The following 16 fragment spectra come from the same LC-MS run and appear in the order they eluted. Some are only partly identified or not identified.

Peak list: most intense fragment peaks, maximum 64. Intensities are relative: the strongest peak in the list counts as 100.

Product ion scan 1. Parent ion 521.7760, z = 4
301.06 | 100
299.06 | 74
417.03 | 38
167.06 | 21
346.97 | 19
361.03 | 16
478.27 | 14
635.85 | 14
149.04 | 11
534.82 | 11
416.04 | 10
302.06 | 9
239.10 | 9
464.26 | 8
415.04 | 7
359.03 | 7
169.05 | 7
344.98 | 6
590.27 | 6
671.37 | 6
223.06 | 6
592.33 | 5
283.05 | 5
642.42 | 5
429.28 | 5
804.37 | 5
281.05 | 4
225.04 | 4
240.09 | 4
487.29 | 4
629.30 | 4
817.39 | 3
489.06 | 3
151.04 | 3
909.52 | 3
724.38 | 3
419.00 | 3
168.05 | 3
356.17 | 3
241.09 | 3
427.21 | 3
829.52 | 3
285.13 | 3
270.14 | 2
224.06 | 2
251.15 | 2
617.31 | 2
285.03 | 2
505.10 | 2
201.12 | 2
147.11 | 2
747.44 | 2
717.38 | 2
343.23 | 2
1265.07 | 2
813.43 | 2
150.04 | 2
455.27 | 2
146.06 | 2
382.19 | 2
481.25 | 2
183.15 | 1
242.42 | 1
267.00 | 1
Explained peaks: 251.15: b_2, 478.27: y_8^2, 534.82: y_9^2, 592.33: y_10^2, 629.30: b_5, 635.85: y_11^2, 671.37: y_12^2, 724.38: b_6-H2O, 813.43: b_7
Proposed sequence: IHQYSLASDIAQSQLRPR with an M+1 precursor
Estimated confidence: 75%
Other contenders: IHQ[Deamidated]YSLASDIAQSQLRPR, probability 15%

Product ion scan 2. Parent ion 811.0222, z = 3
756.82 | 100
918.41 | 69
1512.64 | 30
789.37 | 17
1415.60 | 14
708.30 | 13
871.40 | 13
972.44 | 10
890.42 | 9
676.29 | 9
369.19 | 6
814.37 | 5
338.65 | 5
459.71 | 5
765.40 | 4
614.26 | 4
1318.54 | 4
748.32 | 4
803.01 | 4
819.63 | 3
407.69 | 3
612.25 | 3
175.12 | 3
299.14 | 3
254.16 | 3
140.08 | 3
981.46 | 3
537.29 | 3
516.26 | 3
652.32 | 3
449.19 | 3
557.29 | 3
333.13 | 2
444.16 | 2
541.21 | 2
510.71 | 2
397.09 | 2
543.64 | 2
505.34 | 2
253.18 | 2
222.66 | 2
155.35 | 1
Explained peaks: nothing assigned
Proposed sequence: unassigned

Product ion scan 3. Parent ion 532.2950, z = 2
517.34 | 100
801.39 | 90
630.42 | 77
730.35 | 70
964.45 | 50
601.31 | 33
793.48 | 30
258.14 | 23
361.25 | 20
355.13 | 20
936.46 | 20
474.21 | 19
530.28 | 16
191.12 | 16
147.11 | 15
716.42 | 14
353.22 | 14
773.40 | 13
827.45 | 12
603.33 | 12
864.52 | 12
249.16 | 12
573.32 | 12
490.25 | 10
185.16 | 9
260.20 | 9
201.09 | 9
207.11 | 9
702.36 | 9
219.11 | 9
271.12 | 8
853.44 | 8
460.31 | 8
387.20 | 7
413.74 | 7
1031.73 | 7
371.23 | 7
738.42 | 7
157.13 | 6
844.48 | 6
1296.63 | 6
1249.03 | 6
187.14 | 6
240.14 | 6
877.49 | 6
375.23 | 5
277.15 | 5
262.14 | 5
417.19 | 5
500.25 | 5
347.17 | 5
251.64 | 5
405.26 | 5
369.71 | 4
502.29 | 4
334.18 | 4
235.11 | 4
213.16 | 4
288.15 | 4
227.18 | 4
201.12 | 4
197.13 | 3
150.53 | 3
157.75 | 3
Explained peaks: 147.11: y_1, 191.12: a_2, 219.11: b_2, 262.14: y_2, 347.17: b_3, 375.23: y_3, 413.74: y_7-H2O^2, 490.25: y_4, 603.33: y_5, 716.42: y_6, 827.45: y_7-NH3, 844.48: y_7
Proposed sequence: AFQIIDLDK with an M+1 precursor
Estimated confidence: 90%
Matched intensity: 12%
Bonds covered: 7 of 8
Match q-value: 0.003

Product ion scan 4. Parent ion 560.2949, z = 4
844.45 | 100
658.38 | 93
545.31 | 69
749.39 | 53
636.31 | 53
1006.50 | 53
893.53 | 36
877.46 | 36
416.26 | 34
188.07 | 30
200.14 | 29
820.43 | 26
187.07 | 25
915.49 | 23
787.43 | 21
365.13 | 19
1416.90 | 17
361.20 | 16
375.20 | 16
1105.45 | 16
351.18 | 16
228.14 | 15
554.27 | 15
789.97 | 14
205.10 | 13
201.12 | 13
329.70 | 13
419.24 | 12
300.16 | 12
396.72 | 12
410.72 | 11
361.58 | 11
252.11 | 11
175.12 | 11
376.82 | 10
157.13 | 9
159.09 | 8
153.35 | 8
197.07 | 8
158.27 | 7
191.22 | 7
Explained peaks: nothing assigned
Proposed sequence: none found

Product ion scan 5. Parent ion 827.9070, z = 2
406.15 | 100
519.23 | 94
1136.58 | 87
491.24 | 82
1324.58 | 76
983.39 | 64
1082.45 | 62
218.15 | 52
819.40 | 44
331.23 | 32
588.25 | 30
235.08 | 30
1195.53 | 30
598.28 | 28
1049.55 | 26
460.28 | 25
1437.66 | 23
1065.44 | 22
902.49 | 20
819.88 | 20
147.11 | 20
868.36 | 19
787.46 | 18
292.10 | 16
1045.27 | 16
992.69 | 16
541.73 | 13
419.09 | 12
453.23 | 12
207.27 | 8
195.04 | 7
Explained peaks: 147.11: y_1, 218.15: y_2, 235.08: b_2, 292.10: b_3, 331.23: y_3, 406.15: b_4, 460.28: y_4, 491.24: a_5, 519.23: b_5, 541.73: b_10^2, 588.25: b_6-H2O, 598.28: b_11^2, 787.46: y_7, 819.40: prec-NH3^2, 868.36: b_8, 902.49: y_8, 983.39: b_9, 1049.55: y_9, 1065.44: b_10-NH3, 1082.45: b_10, 1136.58: y_10, 1195.53: b_11, 1324.58: b_12, 1437.66: b_13
Proposed sequence: HN[Ammonia-loss]GNISFDDVIEIAK
Estimated confidence: 70%

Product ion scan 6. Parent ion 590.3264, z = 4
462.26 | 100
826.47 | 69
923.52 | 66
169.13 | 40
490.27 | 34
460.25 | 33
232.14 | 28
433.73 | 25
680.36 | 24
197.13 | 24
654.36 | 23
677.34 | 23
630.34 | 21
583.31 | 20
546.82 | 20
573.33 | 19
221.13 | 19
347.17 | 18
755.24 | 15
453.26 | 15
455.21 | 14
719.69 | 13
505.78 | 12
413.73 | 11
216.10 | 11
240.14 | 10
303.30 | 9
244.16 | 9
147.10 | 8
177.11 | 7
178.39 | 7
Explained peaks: 169.13: a_2, 197.13: b_2, 216.10: int. SQ, 244.16: y_2, 413.73: y_7^2, 433.73: b_8^2, 453.26: y_8-H2O^2, 462.26: y_8^2, 490.27: b_9^2, 546.82: b_10^2, 583.31: int. PVEEK, 630.34: y_5, 654.36: b_12^2, 680.36: int. PPVEEK, 826.47: y_7, 923.52: y_8
Proposed sequence: PVGSIFQHLLSQQPPVEEKPK
Estimated confidence: 90%
Error: +0.9 ppm
Matched intensity: 69%
Bonds covered: 9 of 20
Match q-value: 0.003
Cleavage: one end was not made by the enzyme

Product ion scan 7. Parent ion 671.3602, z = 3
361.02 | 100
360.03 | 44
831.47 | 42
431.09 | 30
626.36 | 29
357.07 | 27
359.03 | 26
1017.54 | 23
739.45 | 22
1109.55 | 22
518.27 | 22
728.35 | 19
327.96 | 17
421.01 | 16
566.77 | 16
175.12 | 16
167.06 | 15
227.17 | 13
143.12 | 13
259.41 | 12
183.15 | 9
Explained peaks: 518.27: y_4, 626.36: b_5, 739.45: b_6, 831.47: y_7, 1017.54: b_8, 1109.55: y_9
Proposed sequence: LNRIELYDYSLLFSHK with an M+1 precursor
Estimated confidence: 90%
Matched intensity: 30%
Bonds covered: 6 of 15
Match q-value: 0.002

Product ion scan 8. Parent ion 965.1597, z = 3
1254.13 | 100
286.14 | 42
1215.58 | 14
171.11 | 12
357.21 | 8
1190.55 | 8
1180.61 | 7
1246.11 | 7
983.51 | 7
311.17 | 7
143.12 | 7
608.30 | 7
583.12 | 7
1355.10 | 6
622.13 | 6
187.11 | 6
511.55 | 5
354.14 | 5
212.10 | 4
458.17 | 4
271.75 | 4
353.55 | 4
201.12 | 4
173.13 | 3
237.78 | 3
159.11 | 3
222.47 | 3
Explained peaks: 143.12: a_2, 171.11: b_2, 286.14: b_3, 311.17: int. VPN, 608.30: y_10^2, 1215.58: y_10, 1246.11: y_21-NH3^2
Proposed sequence: GLDVPNVDLVIHYELPN[Deamidated]NTETFVHR with an M+1 precursor
Estimated confidence: 30%
Other contenders: GLDVPNVDLVIHYELPNN[Deamidated]TETFVHR with an M+1 precursor, probability 20%; GLDVPNVDLVIHYELPNNTETFVHR with an M+2 precursor, probability 5%

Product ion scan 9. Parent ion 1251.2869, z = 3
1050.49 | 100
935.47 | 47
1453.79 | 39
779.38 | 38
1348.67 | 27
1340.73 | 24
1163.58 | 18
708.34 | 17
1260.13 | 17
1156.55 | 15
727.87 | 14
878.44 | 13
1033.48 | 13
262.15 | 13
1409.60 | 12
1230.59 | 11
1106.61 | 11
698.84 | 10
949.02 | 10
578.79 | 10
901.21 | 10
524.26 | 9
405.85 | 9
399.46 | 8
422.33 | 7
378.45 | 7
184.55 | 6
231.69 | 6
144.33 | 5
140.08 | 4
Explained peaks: 262.15: y_2, 708.34: y_6, 779.38: y_7, 878.44: y_8, 935.47: y_9, 1033.48: y_10-NH3, 1050.49: y_10, 1163.58: y_11, 1340.73: b_12, 1348.67: y_13, 1453.79: b_13
Proposed sequence: AIPEPSRLESFLITNQVSNFC[Carbamidomethyl]GQIN[Deamidated]GVAGQNFSR
Estimated confidence: 90%
Error: -0.9 ppm
Matched intensity: 66%
Bonds covered: 10 of 33
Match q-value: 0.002

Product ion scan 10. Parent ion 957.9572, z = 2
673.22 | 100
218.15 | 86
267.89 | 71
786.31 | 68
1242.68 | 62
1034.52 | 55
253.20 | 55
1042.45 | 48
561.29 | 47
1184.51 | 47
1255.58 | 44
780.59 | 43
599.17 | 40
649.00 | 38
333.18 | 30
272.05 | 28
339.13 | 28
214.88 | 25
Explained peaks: 218.15: y_2, 333.18: y_3, 561.29: y_5, 673.22: b_5, 786.31: b_6, 1184.51: b_10, 1242.68: y_12, 1255.58: b_11
Proposed sequence: C[Pyro-carbamidomethyl]REEDLGLVEAVLDDAK
Estimated confidence: 35%

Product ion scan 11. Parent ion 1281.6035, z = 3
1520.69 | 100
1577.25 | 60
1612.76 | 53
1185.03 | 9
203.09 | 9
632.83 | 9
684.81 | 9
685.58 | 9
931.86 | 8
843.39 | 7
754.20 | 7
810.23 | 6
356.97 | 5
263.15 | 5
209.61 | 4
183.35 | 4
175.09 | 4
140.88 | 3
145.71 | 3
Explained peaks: 175.09: a_2, 203.09: b_2, 632.83: y_10^2, 1185.03: y_19^2, 1520.69: y_25^2, 1577.25: y_26^2, 1612.76: y_27^2
Proposed sequence: AMVENAAISQDELVNELC[Carbamidomethyl]C[Carbamidomethyl]DEALSQEYAELLRR with an M+3 precursor
Estimated confidence: 60%

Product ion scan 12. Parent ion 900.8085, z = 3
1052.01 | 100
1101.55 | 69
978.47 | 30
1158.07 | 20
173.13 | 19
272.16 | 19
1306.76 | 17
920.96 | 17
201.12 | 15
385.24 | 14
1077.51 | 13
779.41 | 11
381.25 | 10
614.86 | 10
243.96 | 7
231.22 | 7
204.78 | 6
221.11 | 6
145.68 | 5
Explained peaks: 173.13: a_2, 201.12: b_2, 272.16: b_3, 385.24: b_4, 920.96: y_16^2, 978.47: y_17^2, 1052.01: y_18^2, 1101.55: y_19^2, 1158.07: y_20^2, 1306.76: y_11
Proposed sequence: TVALLVFDDASTC[Carbamidomethyl]PVKELLDLSHR with an M+1 precursor
Estimated confidence: 90%
Matched intensity: 81%
Bonds covered: 8 of 23
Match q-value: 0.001

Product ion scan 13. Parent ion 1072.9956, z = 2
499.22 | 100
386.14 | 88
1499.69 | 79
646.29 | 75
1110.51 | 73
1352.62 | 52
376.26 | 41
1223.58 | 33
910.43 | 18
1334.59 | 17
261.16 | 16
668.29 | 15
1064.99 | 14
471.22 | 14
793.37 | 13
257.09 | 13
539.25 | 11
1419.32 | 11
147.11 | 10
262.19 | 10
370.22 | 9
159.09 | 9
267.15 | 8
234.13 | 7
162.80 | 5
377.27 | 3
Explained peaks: 147.11: y_1, 257.09: b_2, 261.16: y_2, 386.14: b_3, 471.22: a_4, 499.22: b_4, 539.25: y_4, 646.29: b_5, 668.29: y_5, 793.37: b_6, 910.43: y_7, 1110.51: y_9, 1223.58: y_10, 1352.62: y_11, 1499.69: y_12
Proposed sequence: C[Pyro-carbamidomethyl]LELFFEIAENKEDYNK
Estimated confidence: 75%

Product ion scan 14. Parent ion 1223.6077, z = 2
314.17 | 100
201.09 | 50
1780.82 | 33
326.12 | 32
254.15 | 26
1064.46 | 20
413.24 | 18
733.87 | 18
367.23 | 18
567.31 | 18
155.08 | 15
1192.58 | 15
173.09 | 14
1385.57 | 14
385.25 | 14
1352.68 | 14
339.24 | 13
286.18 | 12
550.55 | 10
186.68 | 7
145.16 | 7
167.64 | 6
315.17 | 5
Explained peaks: 155.08: int. PG, 173.09: a_2, 201.09: b_2, 254.15: int. VPG, 286.18: a_3, 314.17: b_3, 326.12: y_2, 367.23: int. IVPG, 385.25: a_4, 413.24: b_4, 567.31: b_6, 1064.46: y_8, 1780.82: y_14
Proposed sequence: AEIVPGVLFIDEVHMLDIEC[Carbamidomethyl]F
Estimated confidence: 90%
Error: +2.0 ppm
Matched intensity: 77%
Bonds covered: 7 of 20
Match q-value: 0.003
Cleavage: one end was not made by the enzyme

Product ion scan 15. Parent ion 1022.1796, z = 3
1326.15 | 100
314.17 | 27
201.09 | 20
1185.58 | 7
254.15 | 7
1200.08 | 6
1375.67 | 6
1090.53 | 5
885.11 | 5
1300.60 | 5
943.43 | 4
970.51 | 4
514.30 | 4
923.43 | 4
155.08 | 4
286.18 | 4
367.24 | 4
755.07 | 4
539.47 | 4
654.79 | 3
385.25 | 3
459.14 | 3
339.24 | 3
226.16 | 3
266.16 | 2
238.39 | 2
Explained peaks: 155.08: int. PG, 201.09: b_2, 254.15: int. VPG, 286.18: a_3, 314.17: b_3, 514.30: int. PGVLF, 943.43: y_7, 1185.58: y_9, 1300.60: y_10, 1326.15: y_22^2, 1375.67: y_23^2
Proposed sequence: AEIVPGVLFIDEVHMLDIEC[Carbamidomethyl]FSFLNR with an M+1 precursor
Estimated confidence: 60%

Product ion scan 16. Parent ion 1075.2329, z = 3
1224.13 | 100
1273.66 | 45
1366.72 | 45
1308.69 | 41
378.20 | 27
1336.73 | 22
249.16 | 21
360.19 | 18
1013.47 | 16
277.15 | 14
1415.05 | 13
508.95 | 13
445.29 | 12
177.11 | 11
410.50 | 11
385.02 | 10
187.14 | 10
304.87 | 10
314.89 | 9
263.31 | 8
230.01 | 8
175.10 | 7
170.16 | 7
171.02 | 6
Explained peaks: 249.16: a_2, 277.15: b_2, 360.19: b_3-H2O, 378.20: b_3, 1224.13: y_21^2, 1273.66: y_22^2
Proposed sequence: LYTINAVGTVDDIFQHVLPIFNSFEQLK with an M+2 precursor
Estimated confidence: 50%
Other contenders: LYTIN[Deamidated]AVGTVDDIFQHVLPIFNSFEQLK with an M+1 precursor, probability 10%

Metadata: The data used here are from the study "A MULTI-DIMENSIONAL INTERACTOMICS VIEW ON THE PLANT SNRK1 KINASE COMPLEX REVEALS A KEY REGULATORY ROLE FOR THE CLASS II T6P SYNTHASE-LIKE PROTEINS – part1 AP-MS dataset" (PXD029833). The sample comes from Arabidopsis thaliana. Protease for the digest: trypsin.